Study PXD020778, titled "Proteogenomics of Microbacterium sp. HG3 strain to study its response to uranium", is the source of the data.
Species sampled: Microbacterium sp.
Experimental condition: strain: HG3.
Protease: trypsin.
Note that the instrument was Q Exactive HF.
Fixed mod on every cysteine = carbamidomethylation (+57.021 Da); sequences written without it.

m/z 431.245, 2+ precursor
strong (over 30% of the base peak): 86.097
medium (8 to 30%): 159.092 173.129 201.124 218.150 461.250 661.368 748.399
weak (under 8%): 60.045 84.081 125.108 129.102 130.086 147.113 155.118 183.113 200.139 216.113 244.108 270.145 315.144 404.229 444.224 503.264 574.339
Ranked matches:
* LSSIGWAK (0.99)
Backbone bonds with an ion: 7 of 7
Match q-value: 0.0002
Precursor neutral mass: 860.475 Da
Residues whose order the peaks leave open: none
Interpreted peaks: 60.045 imm(S); 84.081 imm(K-NH3); 86.097 imm(L/I); 129.102 y_1-H2O; 130.086 y_1-NH3; 147.113 y_1; 159.092 imm(W); 173.129 a_2; 183.113 b_2-H2O; 200.139 y_2-H2O; 201.124 b_2; 216.113 internal-GW-CO; 218.150 y_2; 244.108 internal-GW; 270.145 b_3-H2O; 315.144 internal-GWA; 404.229 y_3; 444.224 y_4-NH3; 461.250 y_4; 574.339 y_5; 661.368 y_6; 748.399 y_7